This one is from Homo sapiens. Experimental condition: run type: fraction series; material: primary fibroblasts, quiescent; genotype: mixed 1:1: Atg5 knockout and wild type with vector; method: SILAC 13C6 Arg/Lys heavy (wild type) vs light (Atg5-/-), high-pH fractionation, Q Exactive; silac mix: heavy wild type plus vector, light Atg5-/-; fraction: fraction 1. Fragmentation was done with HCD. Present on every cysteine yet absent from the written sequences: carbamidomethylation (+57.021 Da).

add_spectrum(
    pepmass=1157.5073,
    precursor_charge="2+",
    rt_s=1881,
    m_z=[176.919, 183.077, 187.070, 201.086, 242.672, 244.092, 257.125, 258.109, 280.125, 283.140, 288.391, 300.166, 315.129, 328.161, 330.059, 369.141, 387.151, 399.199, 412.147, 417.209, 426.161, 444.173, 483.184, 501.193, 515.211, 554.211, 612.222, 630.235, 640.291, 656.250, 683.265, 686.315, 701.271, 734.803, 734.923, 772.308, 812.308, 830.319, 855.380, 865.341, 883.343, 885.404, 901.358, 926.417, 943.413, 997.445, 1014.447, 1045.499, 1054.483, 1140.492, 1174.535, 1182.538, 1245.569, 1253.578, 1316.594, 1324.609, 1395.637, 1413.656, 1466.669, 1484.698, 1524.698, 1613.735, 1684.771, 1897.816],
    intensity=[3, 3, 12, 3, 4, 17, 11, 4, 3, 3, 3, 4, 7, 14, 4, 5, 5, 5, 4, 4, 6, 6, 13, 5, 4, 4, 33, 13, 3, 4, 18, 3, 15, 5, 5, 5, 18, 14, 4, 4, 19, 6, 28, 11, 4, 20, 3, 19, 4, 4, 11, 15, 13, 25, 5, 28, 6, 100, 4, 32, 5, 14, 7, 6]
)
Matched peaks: 417.209 = y6; 1045.499 = y13; 1174.535 = y14; 1245.569 = y15; 1316.594 = y16; 1413.656 = y17; 1484.698 = y18; 1613.735 = y19; 1684.771 = y20; 201.086 = b2; 258.109 = b3; 387.151 = b4; 444.173 = b5; 501.193 = b6; 630.235 = b7; 701.271 = b8; 830.319 = b9; 901.358 = b10; 1140.492 = b13; 1897.816 = b21; 1395.637 = y17-H2O; 1466.669 = y18-H2O; 183.077 = b2-H2O; 369.141 = b4-H2O; 426.161 = b5-H2O; 483.184 = b6-H2O; 612.222 = b7-H2O; 683.265 = b8-H2O; 812.308 = b9-H2O; 883.343 = b10-H2O; 187.070 = internal GE; 244.092 = internal GEG; 257.125 = internal AAGG; 315.129 = internal AGEG
Likeliest peptide: EAGEGGEAEAPAAEGGKDEAAGGAAAA [near certain, 99%]
Calculated monoisotopic mass: 2312.9993 Da; Error: +0.3 ppm; Intensity explained: 70%; Backbone bonds with an ion: 14 of 26; Protein: Myristoylated alanine-rich C-kinase substrate (MARCKS, P29966); Species: Homo sapiens; Measured neutral mass: 2313.000 Da